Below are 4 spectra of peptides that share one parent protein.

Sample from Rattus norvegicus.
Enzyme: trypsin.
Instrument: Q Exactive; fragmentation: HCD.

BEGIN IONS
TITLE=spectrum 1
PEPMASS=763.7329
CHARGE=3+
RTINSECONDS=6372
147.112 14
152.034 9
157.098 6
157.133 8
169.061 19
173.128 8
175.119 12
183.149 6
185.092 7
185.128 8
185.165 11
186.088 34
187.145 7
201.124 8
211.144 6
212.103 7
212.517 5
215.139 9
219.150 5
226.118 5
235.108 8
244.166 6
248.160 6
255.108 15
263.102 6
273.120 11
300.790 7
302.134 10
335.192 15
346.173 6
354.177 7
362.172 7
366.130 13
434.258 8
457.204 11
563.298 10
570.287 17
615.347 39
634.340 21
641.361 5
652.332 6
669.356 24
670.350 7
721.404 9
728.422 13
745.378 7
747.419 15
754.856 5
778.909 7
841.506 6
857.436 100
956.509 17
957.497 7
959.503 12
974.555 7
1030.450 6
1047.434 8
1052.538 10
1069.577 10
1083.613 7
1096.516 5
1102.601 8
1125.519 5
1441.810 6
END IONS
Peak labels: {"147.112": "y1+", "248.160": "y2+", "335.192": "y3+", "434.258": "y4+", "563.298": "y5+", "634.340": "y6+", "747.419": "y7+", "974.555": "y9+", "1102.601": "y10+", "1441.810": "y13+", "721.404": "y13++", "778.909": "y14++", "959.503": "y17++", "1052.538": "y19++", "186.088": "b2+", "273.120": "b3+", "169.061": "b2-NH3+", "255.108": "b3-H2O+", "354.177": "b4-H2O+", "302.134": "SVD internal", "362.172": "VDF internal"}
Possible sequences:
1) GQSVDFVDPNKQNLIAEVSTK (0.99)

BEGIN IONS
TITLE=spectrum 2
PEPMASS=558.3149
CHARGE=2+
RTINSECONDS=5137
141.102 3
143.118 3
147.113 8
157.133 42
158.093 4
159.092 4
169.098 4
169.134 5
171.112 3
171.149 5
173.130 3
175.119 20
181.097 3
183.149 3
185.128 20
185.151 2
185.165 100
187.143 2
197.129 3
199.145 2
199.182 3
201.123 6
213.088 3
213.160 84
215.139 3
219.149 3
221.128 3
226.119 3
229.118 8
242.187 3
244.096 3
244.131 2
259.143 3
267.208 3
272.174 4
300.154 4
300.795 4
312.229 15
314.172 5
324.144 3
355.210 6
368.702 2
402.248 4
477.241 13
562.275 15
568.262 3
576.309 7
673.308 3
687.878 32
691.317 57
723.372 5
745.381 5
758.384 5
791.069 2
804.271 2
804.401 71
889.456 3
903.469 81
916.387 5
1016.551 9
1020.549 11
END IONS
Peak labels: {"175.119": "y1+", "402.248": "y3+", "562.275": "y4+", "691.317": "y5+", "804.401": "y6+", "903.469": "y7+", "1016.551": "y8+", "213.160": "b2+", "312.229": "b3+", "158.093": "y1-NH3+", "673.308": "y5-H2O+", "185.165": "a2+"}
Possible sequences:
1) VLVIEC(cam)NLR (0.99)

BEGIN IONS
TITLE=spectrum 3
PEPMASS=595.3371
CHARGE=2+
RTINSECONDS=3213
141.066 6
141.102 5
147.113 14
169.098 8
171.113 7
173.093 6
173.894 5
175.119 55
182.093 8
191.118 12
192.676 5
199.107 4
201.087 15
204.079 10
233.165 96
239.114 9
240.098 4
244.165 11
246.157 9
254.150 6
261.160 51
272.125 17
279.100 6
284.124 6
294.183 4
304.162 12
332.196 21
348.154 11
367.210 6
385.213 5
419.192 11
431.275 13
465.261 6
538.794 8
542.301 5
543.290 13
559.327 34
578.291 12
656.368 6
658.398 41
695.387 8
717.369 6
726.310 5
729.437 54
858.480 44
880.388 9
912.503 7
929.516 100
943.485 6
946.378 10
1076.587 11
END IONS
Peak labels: {"175.119": "y1+", "246.157": "y2+", "431.275": "y3+", "559.327": "y4+", "658.398": "y5+", "729.437": "y6+", "858.480": "y7+", "929.516": "y8+", "465.261": "y8++", "1076.587": "y9+", "538.794": "y9++", "261.160": "b2+", "332.196": "b3+", "542.301": "y4-NH3+", "233.165": "a2+", "171.113": "AV internal", "173.093": "AE-CO internal", "201.087": "AE internal", "272.125": "AEA internal", "348.154": "FAE internal", "419.192": "FAEA internal"}
Possible sequences:
1) LFAEAVQK(cam)AR (0.90)

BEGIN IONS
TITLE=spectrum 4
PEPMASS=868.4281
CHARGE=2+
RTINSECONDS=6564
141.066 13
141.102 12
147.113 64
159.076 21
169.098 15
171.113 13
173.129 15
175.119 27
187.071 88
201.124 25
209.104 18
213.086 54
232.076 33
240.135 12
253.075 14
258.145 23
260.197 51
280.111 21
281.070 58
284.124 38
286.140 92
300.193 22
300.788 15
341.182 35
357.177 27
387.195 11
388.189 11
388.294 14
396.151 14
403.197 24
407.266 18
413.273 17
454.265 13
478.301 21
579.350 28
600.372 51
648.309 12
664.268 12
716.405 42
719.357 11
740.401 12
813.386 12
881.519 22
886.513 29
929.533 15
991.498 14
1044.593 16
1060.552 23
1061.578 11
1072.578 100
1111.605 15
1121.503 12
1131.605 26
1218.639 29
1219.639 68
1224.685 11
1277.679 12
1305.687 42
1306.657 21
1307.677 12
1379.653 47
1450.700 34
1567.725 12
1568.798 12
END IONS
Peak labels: {"147.113": "y1+", "260.197": "y2+", "407.266": "y3+", "478.301": "y4+", "579.350": "y5+", "716.405": "y6+", "886.513": "y8+", "1072.578": "y10+", "1219.639": "y11+", "1450.700": "y13+", "187.071": "b2+", "286.140": "b3+", "357.177": "b4+", "664.268": "b6+", "159.076": "a2+", "258.145": "a3+", "171.113": "VA internal", "232.076": "AC(cam) internal"}
Possible sequences:
1) GEVAC(cam)FGEGIHTAFLK (0.99)

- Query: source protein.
  Carbamoyl-phosphate synthase [ammonia], mitochondrial (Cps1, P07756).

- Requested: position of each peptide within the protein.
  GQSVDFVDPNKQNLIAEVSTK (187-207), VLVIECNLR (1251-1259), GEVACFGEGIHTAFLK (1333-1348), LFAEAVQKAR (1472-1481).

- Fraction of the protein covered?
  4% coverage, from 56 of 1500 residues.